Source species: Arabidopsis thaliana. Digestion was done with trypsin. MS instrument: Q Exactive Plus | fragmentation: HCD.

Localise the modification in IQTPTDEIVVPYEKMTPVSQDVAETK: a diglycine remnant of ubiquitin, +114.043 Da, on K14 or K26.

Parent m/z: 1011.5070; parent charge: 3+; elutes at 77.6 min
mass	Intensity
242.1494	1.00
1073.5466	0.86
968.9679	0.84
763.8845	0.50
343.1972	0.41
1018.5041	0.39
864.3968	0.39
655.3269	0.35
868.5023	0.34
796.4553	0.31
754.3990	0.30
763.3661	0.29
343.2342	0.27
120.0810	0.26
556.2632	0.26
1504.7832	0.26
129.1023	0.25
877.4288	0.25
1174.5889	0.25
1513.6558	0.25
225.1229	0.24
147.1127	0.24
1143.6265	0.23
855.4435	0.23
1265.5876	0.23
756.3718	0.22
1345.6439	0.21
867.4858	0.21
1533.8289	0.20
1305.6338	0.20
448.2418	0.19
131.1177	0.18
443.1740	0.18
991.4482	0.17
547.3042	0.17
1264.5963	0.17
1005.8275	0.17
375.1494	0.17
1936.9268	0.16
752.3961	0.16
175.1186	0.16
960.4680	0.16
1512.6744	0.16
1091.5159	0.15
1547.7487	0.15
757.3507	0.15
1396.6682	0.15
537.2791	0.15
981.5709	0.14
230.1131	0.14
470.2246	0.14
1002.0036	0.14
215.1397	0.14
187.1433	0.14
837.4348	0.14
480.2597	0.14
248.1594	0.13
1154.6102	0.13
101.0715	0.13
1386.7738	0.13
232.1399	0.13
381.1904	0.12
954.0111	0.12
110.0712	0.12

The ions y8 at 877.4288, y10 at 1073.5466 and y11 at 1174.5889 fit K14 and not K26. With the modification at K14, the peptide reads IQTPTDEIVVPYEK[GG]MTPVSQDVAETK.

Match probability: 99%
Ion assignments: b2 (242.1494) | y10 (1073.5466) | y16^2 (968.9679) | b3 (343.1972) | y17^2 (1018.5041) | PYEK[GG]MT internal (864.3968) | PTDEIV internal (655.3269) | PTDEI internal (556.2632) | y1-18 (129.1023) | y8 (877.4288) | y11 (1174.5889) | b2-17 (225.1229) | y1 (147.1127) | b14-18^2 (855.4435) | y23^2 (1345.6439) | y12 (1305.6338) | y4 (448.2418) | PTDE internal (443.1740) | y5 (547.3042) | p-17^3 (1005.8275) | y16 (1936.9268) | y16-17^2 (960.4680) | y13 (1547.7487) | y10^2 (537.2791) | QT internal (230.1131) | y2 (248.1594) | Imm-Q (101.0715)